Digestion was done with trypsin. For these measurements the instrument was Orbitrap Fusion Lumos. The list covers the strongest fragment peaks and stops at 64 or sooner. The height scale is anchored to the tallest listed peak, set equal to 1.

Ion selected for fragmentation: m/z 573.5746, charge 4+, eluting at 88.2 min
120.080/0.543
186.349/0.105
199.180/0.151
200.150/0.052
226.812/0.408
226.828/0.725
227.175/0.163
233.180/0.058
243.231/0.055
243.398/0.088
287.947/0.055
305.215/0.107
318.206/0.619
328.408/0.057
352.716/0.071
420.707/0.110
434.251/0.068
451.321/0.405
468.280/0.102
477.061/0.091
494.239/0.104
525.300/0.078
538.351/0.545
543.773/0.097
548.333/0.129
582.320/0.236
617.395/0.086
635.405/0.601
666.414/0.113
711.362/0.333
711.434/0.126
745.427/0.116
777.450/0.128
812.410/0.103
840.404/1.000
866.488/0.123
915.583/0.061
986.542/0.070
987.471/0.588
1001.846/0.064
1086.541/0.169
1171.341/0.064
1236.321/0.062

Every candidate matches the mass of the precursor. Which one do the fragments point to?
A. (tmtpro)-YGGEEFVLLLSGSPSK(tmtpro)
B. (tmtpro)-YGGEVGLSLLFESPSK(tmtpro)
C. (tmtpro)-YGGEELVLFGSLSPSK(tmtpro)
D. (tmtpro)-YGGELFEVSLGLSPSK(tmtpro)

Choice A, (tmtpro)-YGGEEFVLLLSGSPSK(tmtpro). Totals of matched b and y ions: 12 for A, 8 for B, 9 for C and 8 for D.

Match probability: 99%
Peak labels:
  451.321 y_1
  538.351 y_2
  635.405 y_3
  318.206 y_3²⁺
  866.488 y_6
  468.280 b_1
  525.300 b_2
  582.320 b_3
  711.362 b_4
  840.404 b_5
  987.471 b_6
  1086.541 b_7
  617.395 y_3-H2O
  352.716 y_4-H2O²⁺
  812.410 a_5
  199.180 int. LL-CO
  227.175 int. LL
  120.080 imm(F)
  305.215 tag ion